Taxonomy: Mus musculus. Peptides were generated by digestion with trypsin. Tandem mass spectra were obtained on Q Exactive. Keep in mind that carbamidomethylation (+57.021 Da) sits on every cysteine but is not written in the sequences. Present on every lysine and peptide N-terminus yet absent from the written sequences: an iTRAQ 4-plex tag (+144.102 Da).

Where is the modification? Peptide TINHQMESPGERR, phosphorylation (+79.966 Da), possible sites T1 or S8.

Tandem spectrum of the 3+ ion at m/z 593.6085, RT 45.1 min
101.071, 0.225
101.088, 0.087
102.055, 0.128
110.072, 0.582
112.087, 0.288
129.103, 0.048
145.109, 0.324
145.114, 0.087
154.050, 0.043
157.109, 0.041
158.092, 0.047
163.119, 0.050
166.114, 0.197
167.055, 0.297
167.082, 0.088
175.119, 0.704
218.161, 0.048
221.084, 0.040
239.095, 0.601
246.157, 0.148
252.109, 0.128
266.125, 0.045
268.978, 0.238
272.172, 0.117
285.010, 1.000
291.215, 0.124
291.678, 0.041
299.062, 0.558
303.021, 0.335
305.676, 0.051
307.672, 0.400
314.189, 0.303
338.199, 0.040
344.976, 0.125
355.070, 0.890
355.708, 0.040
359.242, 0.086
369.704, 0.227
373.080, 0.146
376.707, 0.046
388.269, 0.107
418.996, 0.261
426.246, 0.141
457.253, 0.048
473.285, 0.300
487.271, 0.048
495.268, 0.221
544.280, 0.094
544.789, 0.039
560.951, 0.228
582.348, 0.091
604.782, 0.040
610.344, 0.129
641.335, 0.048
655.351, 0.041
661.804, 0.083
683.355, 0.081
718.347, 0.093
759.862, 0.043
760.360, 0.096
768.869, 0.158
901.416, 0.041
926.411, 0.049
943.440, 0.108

The modification is located at S8, i.e. TINHQMES[Phospho]PGERR. There is a fit between b1 at 246.157, b5++ at 369.704 and b3 at 473.285 and S8, and none between b1 at 246.157, b5++ at 369.704 and b3 at 473.285 and T1.

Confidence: firm
Marked peaks: 175.119 y1; 110.072 H immonium; 307.672 y5++; 145.109 cleaved tag; 473.285 b3; 112.087 R-NH3 immonium; 560.951 p-H3PO4+++; 369.704 b5++; 101.071 Q immonium; 166.114 y2++; 246.157 b1; 610.344 b4; 102.055 E immonium; 943.440 y8-H3PO4; 718.347 y12-H3PO4++; 582.348 a4; 359.242 b2; 661.804 y11-H3PO4++; 683.355 y6-H3PO4; 305.676 b4++; 218.161 a1; 158.092 y1-NH3; 157.109 y1-H2O; 604.782 y10-H3PO4++